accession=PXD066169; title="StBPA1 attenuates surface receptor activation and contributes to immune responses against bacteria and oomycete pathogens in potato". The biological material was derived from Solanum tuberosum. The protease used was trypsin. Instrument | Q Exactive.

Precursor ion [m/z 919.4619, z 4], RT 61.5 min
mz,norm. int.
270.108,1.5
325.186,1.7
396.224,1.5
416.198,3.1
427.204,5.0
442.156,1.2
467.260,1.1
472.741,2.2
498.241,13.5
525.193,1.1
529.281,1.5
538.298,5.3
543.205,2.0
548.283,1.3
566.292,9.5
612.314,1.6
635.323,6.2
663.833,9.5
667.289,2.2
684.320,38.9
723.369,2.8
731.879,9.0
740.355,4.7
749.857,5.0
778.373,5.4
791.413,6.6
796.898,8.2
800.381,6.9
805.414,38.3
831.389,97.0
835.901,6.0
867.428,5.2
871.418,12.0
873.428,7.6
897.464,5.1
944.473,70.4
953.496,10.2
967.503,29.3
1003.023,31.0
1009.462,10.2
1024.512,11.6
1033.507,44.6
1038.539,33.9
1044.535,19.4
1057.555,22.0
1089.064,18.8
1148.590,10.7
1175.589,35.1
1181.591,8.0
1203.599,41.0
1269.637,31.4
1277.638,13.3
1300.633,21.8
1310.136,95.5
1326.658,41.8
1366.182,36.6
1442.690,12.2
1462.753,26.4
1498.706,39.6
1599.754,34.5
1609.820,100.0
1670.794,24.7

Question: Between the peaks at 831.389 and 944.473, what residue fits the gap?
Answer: The distance between the peaks is 113.084, which fits the residue mass of leucine or isoleucine (L/I), 113.084.

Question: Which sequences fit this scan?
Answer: VTVEHPDKLEEK(cam)FPQVAATGDGPDIIFWAHDR - very likely

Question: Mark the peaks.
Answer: 270.11 (int. DGP), 325.19 (int. PQV), 396.22 (int. PQVA), 416.20 (y6++), 427.20 (y3), 467.26 (int. PQVAA), 472.74 (y7++), 498.24 (y4), 529.28 (y8++), 538.30 (a5), 548.28 (b5-H2O), 566.29 (b5), 612.31 (b15+++), 635.32 (y10++), 663.83 (y11++), 667.29 (y5-NH3), 684.32 (y5), 723.37 (b12-NH3++), 731.88 (b12++), 749.86 (y13++), 778.37 (b7), 796.90 (b13-NH3++), 800.38 (y14++), 805.41 (b13++), 831.39 (y6), 835.90 (y15++), 871.42 (y16++), 873.43 (b24+++), 944.47 (y7), 967.50 (b16++), 1003.02 (b17++), 1033.51 (y19++), 1038.54 (b18++), 1057.56 (y8), 1089.06 (b19++), 1148.59 (b10), 1203.60 (b22++), 1269.64 (y10), 1277.64 (b11), 1300.63 (b24-H2O++), 1326.66 (y11), 1366.18 (b25++), 1462.75 (b12), 1498.71 (y13), 1599.75 (y14), 1609.82 (b13), 1670.79 (y15)

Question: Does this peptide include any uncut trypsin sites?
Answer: Number missed: 1, directly after K8.

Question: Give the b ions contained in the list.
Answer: b5, b7, b10, b11, b12, b13, b15, b16, b17, b18, b19, b22, b24 and b25.